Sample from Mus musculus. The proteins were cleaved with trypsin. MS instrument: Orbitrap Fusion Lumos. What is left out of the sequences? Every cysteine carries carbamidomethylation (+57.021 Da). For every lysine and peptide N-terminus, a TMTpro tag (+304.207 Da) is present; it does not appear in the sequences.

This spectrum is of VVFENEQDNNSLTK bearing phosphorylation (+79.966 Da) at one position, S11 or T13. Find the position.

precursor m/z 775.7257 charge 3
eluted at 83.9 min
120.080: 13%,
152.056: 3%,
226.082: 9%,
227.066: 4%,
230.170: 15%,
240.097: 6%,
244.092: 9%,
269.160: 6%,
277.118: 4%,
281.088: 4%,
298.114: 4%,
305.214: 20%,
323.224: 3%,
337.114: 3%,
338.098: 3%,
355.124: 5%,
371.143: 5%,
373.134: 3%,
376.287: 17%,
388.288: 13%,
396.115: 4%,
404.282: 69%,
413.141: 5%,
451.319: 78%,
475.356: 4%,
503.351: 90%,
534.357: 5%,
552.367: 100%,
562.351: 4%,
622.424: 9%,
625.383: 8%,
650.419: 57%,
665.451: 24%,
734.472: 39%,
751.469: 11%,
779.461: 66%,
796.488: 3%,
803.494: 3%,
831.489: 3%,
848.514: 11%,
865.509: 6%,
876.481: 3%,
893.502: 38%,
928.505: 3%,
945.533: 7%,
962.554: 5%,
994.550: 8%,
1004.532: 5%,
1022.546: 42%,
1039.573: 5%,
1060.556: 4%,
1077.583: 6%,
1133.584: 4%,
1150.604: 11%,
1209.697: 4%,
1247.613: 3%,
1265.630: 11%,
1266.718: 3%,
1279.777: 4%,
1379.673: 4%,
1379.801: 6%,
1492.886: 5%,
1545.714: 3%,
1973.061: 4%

The site is S11: VVFENEQDNNS[Phospho]LTK. y2+ at 552.367 and y3+ at 665.451 will fit S11 but will not fit T13.

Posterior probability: 99%
Assignments: y2+ 552.367, b2+ 503.351, y1+ 451.319, b1+ 404.282, b4+ 779.461, b3+ 650.419, b6+ 1022.546, y4-H3PO4+ 734.472, b5+ 893.502, y3+ 665.451, cleaved tag 305.214, a1+ 376.287, Imm-F 120.080, y5-H3PO4+ 848.514, b7+ 1150.604, a4+ 751.469, b8+ 1265.630, internal-EN-H2O 226.082, a3+ 622.424, internal-EN 244.092, a6+ 994.550, y7-H3PO4+ 1077.583, a5+ 865.509, internal-ENE-H2O 355.124, y2-H2O+ 534.357, y6-H3PO4+ 962.554, b6-H2O+ 1004.532, internal-FE 277.118, a2+ 475.356, b9+ 1379.673, internal-S[Phospho]L 281.088, b7-NH3+ 1133.584, b8-H2O+ 1247.613, internal-ENE 373.134, b5-NH3+ 876.481